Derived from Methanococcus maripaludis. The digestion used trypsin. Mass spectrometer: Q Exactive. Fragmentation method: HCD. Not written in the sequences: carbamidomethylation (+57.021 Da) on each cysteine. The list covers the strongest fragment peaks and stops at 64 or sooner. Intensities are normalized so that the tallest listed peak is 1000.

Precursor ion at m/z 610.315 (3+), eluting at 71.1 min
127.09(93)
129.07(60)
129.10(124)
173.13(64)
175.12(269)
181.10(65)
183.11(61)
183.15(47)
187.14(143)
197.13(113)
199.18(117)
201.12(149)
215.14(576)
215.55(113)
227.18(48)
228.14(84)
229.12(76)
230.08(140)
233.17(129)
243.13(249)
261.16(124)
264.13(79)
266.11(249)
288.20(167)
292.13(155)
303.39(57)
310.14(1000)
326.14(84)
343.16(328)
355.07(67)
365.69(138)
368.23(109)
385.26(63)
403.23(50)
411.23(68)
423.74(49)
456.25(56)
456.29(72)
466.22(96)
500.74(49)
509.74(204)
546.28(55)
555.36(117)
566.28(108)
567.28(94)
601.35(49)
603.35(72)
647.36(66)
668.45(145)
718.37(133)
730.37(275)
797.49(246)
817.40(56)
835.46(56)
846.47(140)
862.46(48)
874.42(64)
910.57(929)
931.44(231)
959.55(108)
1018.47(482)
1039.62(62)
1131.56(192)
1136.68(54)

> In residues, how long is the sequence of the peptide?
17 residues in total.

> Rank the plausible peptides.
EILNDILSGGSPSHYAR (firm)

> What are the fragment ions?
| m/z | ion |
|---|---|
| 175.12 | y(1)+ |
| 546.28 | y(4)+ |
| 730.37 | y(6)+ |
| 365.69 | y(6)++ |
| 817.40 | y(7)+ |
| 874.42 | y(8)+ |
| 931.44 | y(9)+ |
| 466.22 | y(9)++ |
| 1018.47 | y(10)+ |
| 509.74 | y(10)++ |
| 1131.56 | y(11)+ |
| 566.28 | y(11)++ |
| 243.13 | b(2)+ |
| 500.74 | y(10)-H2O++ |
| 567.28 | b(5)-H2O+ |
| 215.14 | a(2)+ |
| 343.16 | LND internal |
| 456.25 | ILND internal |

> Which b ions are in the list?
b2.

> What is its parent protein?
DNA primase large subunit PriL (priL, A0A7J9PUD4), residues 234 to 250.

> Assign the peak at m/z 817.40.
The peak at m/z 817.40 belongs to y(7)+, i.e. the last 7 residues (SPSHYAR), charge 1+.

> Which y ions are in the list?
y1, y4, y6, y7, y8, y9, y10 and y11.